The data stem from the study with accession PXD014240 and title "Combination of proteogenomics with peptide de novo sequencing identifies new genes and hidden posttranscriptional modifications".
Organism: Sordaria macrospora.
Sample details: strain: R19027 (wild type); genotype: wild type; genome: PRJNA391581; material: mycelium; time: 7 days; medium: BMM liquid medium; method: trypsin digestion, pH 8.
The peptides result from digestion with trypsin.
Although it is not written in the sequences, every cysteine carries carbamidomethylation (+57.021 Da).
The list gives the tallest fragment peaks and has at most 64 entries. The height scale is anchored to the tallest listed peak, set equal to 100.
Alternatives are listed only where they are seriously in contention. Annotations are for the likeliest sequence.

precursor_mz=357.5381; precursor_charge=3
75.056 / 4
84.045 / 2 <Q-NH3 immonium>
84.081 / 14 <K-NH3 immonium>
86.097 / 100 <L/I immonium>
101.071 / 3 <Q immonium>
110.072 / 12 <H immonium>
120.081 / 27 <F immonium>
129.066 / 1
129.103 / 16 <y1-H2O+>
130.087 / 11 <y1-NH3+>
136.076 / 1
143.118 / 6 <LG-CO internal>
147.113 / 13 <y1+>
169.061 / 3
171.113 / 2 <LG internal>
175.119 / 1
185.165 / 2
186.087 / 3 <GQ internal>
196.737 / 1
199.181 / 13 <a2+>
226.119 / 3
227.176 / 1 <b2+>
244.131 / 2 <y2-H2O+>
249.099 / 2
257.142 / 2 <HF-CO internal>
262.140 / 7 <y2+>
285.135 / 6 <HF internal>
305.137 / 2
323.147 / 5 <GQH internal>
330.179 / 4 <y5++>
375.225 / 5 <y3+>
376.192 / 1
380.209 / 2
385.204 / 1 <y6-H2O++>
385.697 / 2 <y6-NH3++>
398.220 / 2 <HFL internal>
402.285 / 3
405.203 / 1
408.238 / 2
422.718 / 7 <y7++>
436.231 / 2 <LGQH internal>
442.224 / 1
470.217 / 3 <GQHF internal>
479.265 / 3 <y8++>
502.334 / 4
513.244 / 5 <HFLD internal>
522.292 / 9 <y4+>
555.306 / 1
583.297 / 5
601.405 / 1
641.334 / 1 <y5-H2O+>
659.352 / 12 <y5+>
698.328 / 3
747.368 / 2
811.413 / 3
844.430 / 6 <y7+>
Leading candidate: ILGQHFLDK [almost certain]
Error: +0.4 ppm; Bond coverage: 7 of 8; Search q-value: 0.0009; Protein match: Uricase (SMACR_02127, A0A8S8ZWE1); Position in protein: 96-104; Organism: Sordaria macrospora